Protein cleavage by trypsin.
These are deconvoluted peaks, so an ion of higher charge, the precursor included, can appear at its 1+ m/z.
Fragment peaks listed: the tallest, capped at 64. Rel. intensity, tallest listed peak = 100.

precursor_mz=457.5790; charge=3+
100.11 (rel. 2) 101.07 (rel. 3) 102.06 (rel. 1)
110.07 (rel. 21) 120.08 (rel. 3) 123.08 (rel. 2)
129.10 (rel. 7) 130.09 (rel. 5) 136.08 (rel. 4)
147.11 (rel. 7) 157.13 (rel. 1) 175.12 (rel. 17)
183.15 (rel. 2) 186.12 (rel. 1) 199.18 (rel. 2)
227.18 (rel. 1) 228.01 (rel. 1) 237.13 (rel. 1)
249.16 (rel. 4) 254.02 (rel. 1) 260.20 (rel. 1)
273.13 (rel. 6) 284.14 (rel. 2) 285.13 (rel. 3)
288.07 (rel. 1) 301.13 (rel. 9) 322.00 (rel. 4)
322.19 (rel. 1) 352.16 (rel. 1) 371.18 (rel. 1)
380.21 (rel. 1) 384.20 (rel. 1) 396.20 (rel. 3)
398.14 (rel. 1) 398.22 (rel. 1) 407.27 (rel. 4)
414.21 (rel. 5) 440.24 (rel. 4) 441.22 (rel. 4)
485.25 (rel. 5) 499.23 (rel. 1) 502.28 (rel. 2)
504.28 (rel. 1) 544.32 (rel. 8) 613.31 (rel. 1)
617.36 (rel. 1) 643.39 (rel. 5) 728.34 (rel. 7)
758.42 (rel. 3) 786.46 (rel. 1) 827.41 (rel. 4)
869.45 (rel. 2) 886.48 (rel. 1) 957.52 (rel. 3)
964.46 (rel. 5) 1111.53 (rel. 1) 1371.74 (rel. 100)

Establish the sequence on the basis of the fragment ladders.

The neutral mass calculated from the precursor m/z 457.5790 and charge 3+ is 1369.715 Da.

y ladder as read from the C-terminus, with water plus a proton (19.018) as the base:
y1 147.11: +128.09 = K
y2 260.20: +113.09 = L/I
y3 407.27: +147.07 = F
y4 544.32: +137.05 = H
y5 643.39: +99.07 = V
y6 758.42: +115.03 = D
y7 886.48: +128.06 = Q
y8 957.52: +71.04 = A
Difference between MH+ and the last y ion: 413.20 = a gap, not read here

The b series goes from the N-terminus, and its starting value is a proton (1.007):
b2 301.13: +300.12 = possibly H + Y, or N + W (order not shown)
b3 414.21: +113.08 = L/I
b4 485.25: +71.04 = A
b5 613.31: +128.06 = Q
b6 728.34: +115.03 = D
b7 827.41: +99.07 = V
b8 964.46: +137.05 = H
b9 1111.53: +147.07 = F
Last b ion to MH+ minus water: 241.18 = possibly K + L/I (order not shown)

That gives [300.12 Da]LAQDVHFLK; these steps do not settle the rest. Read L as L or I.

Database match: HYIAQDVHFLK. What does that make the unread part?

300.12 = HY (calculated 300.122)
The whole peptide comes to 1369.714 Da, against 1369.715 measured.

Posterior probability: 99%
Explained peaks:
  101.07 imm Q
  110.07 imm H
  120.08 imm F
  129.10 y1-H2O
  130.09 y1-NH3
  136.08 imm Y
  147.11 y1
  260.20 y2
  273.13 a2
  301.13 b2
  352.16 internal DVH
  384.20 internal VHF
  396.20 b3-H2O
  398.22 internal HFL
  407.27 y3
  414.21 b3
  485.25 b4
  499.23 internal DVHF
  544.32 y4
  613.31 b5
  643.39 y5
  728.34 b6
  758.42 y6
  827.41 b7
  869.45 y7-NH3
  886.48 y7
  957.52 y8
  964.46 b8
  1111.53 b9